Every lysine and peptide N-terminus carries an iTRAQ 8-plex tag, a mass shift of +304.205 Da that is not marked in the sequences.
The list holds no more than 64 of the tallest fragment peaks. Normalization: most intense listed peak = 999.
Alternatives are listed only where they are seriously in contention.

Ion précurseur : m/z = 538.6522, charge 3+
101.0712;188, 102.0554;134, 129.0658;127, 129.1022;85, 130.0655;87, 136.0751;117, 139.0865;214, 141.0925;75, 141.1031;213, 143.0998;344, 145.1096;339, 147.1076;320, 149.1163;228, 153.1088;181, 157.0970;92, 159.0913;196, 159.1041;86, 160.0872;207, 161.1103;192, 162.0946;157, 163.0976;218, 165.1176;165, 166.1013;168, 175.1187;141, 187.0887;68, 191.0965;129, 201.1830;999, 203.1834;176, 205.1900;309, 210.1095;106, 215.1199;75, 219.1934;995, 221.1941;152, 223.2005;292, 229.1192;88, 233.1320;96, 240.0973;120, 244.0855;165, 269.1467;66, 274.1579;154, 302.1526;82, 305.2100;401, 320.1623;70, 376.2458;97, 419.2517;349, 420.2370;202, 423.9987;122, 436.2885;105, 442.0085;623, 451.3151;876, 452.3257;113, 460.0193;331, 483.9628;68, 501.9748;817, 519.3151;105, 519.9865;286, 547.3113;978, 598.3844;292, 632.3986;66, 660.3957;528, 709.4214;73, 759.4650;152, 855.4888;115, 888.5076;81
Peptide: NQLVEQFK
Probability correct: 99%
Also possible: -
Modifications: only the fixed ones; Formula: C59[13C]14H120N18[15N]2O20; Error: -3.1 ppm; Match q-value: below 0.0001; Species: Acanthochromis polyacanthus; Measured neutral mass: 1612.935 Da
Ion assignments:
101.0712;188 [imm Q], 102.0554;134 [imm E], 129.0658;127 [?], 129.1022;85 [?], 130.0655;87 [?], 136.0751;117 [?], 139.0865;214 [?], 141.0925;75 [?], 141.1031;213 [?], 143.0998;344 [?], 145.1096;339 [?], 147.1076;320 [?], 149.1163;228 [?], 153.1088;181 [?], 157.0970;92 [?], 159.0913;196 [?], 159.1041;86 [?], 160.0872;207 [?], 161.1103;192 [?], 162.0946;157 [?], 163.0976;218 [?], 165.1176;165 [?], 166.1013;168 [?], 175.1187;141 [?], 187.0887;68 [?], 191.0965;129 [?], 201.1830;999 [?], 203.1834;176 [?], 205.1900;309 [?], 210.1095;106 [?], 215.1199;75 [?], 219.1934;995 [?], 221.1941;152 [?], 223.2005;292 [?], 229.1192;88 [?], 233.1320;96 [?], 240.0973;120 [?], 244.0855;165 [?], 269.1467;66 [?], 274.1579;154 [?], 302.1526;82 [?], 305.2100;401 [whole tag], 320.1623;70 [?], 376.2458;97 [?], 419.2517;349 [b1], 420.2370;202 [?], 423.9987;122 [?], 436.2885;105 [?], 442.0085;623 [?], 451.3151;876 [y1], 452.3257;113 [?], 460.0193;331 [?], 483.9628;68 [?], 501.9748;817 [?], 519.3151;105 [a2], 519.9865;286 [?], 547.3113;978 [b2], 598.3844;292 [y2], 632.3986;66 [a3], 660.3957;528 [b3], 709.4214;73 [y3-NH3], 759.4650;152 [b4], 855.4888;115 [y4], 888.5076;81 [b5]

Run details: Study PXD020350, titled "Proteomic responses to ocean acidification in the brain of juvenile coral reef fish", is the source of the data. Source species: Acanthochromis polyacanthus. The sample: material: whole brain; time: juvenile, 5 weeks old; extract: protein, tryptic peptides, SCX fractionated; mixed channels: control and elevated CO2 (short-term, long-term, inter-generational) for sensitive and tolerant parental phenotypes. Digestion protease: trypsin. Measured on Q Exactive HF.